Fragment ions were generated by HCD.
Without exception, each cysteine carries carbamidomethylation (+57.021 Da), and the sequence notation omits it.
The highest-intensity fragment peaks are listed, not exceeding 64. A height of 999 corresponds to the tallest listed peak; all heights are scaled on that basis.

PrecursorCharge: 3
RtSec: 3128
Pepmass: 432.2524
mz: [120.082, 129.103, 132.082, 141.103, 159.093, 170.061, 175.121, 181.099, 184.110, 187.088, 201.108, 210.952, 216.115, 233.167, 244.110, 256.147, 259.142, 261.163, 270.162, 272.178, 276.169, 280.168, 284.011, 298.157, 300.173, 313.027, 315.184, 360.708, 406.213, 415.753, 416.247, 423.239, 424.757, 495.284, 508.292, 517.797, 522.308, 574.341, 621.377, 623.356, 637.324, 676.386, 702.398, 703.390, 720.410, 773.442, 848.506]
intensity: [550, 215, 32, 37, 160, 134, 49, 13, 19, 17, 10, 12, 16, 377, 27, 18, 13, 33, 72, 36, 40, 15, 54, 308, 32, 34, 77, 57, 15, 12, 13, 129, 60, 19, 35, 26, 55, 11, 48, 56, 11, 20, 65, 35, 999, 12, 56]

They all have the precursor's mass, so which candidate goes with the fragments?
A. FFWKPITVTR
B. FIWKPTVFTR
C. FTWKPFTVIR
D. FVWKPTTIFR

Candidate B, FIWKPTVFTR. Matched b and y fragment ions: 3 for A, 13 for B, 2 for C and 2 for D.

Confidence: confident, 99%
Explained peaks: {"175.121": "y1", "276.169": "y2", "423.239": "y3", "522.308": "y4", "623.356": "y5", "720.410": "y6", "360.708": "y6++", "848.506": "y7", "424.757": "y7++", "517.797": "y8++", "574.341": "y9++", "261.163": "b2", "773.442": "b6", "259.142": "y2-NH3", "406.213": "y3-NH3", "702.398": "y6-H2O", "703.390": "y6-NH3", "415.753": "y7-H2O++", "416.247": "y7-NH3++", "233.167": "a2", "272.178": "int IW-CO", "300.173": "int IW", "315.184": "int WK", "120.082": "F immonium", "159.093": "W immonium"}